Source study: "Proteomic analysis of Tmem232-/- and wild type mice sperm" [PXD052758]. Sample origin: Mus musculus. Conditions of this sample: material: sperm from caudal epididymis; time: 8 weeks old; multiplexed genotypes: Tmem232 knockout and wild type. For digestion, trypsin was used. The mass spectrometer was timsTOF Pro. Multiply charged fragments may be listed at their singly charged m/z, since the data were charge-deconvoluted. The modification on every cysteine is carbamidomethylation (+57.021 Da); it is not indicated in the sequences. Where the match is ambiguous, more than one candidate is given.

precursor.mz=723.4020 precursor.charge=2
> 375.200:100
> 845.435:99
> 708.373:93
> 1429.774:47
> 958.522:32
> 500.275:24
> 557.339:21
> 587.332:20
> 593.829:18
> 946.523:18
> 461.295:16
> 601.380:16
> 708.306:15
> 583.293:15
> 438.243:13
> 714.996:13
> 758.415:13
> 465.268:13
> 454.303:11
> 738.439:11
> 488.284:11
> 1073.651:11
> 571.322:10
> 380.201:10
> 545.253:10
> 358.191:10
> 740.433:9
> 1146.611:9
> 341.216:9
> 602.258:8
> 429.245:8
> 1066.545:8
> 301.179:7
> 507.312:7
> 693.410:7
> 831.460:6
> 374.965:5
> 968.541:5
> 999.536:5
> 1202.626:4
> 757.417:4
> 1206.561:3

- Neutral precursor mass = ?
  (m/z − 1.00728) × 2 = 1444.789 Da.

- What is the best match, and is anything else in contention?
  FLNLIHHAAQGPK
Confidence in the match: 99%
Not ruled out: none

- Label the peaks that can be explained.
  341.216 is LNL internal, 375.200 is b3, 429.245 is y4, 438.243 is b7^2, 454.303 is LNLI internal, 488.284 is b4, 500.275 is y5, 571.322 is y6, 601.380 is b5, 708.373 is y7, 738.439 is b6, 845.435 is y8, 946.523 is b8, 958.522 is y9, 999.536 is b9-H2O, 1202.626 is b11

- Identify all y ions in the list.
  y4, y5, y6, y7, y8 and y9.

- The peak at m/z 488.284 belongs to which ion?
  Identity of m/z 488.284: b4 - the first 4 residues (FLNL), charge 1+.

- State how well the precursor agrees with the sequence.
  The mass error is -3.1 ppm, as the calculated m/z is 723.4042.

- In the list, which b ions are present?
  b3, b4, b5, b6, b7, b8 and b11.